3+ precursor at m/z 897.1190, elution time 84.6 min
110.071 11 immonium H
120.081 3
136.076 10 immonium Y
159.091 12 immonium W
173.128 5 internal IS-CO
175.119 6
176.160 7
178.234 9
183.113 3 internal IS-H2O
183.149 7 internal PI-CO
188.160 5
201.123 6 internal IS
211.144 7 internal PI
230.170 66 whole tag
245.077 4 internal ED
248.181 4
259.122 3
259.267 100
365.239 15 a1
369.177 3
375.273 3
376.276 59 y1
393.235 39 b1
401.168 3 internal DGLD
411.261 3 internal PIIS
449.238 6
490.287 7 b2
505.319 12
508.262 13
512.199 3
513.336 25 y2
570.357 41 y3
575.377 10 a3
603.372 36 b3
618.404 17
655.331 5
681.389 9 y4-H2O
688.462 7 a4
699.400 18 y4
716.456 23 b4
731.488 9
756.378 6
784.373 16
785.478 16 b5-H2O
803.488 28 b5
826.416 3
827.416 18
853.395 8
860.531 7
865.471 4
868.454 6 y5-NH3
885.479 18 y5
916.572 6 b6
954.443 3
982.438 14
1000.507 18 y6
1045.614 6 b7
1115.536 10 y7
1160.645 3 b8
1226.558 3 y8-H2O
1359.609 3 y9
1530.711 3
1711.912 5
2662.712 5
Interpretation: [TMT6plex]-YPIISIEDGLDEN[Deamidated]DWEGHK[TMT6plex]
Assignment confidence: confident, 99%
Formula: C115[13C]8H183N25[15N]2O40 | Precursor error: +1.0 ppm | Share of listed intensity explained: 64% | Backbone bonds with an ion: 16 of 18 | Protein's organism: Bacillus subtilis | Residues whose order the peaks leave open: G9-L10, D11-E12

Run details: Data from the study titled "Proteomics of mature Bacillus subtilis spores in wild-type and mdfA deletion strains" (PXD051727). In terms of species, the sample is from Bacillus subtilis PY79. The sample: strain: PY79; material: mature spores; extract: high pH reversed-phase peptide fraction; fraction: 2. Protease for the digest: trypsin. Recorded on Orbitrap Fusion.